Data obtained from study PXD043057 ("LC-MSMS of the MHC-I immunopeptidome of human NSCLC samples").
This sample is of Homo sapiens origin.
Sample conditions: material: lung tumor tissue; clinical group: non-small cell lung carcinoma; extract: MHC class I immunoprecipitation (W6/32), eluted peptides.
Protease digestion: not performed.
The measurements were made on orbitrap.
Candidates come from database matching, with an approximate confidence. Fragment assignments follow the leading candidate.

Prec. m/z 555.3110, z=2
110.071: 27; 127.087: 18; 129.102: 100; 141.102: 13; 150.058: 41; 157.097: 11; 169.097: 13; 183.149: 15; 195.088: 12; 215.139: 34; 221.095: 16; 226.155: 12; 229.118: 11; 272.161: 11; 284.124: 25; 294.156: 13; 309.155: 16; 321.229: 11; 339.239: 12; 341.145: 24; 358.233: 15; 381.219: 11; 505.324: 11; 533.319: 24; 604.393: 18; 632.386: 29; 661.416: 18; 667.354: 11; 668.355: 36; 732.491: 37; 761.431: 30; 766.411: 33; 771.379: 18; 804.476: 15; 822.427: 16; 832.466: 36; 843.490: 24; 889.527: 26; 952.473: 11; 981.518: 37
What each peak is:
- y1 +M, 150.06
- y2 +A, 221.10
- y7, 771.38
- y9 +PL, 981.52
- b2 +KP, 226.16
- b3 +L, 339.24
- b6 +KGH, 661.42
- b8 +VE, 889.53
- b3-H2O, 321.23
- int GHV, 294.16
- int PLKGH, 533.32
- int PLKGHV, 632.39
- imm(H), 110.07
Candidates: {"KPLKGHVEAM": "99%"}
Modifications: none | Molecular formula: C49H84N14O13S | Monoisotopic mass: 1108.6063 Da | Mass error: +1.0 ppm | Matched intensity: 32% | Backbone bonds with an ion: 6 of 9 | Measured neutral mass: 1108.607 Da | Order not shown by the fragments: K4-H6, V7-E8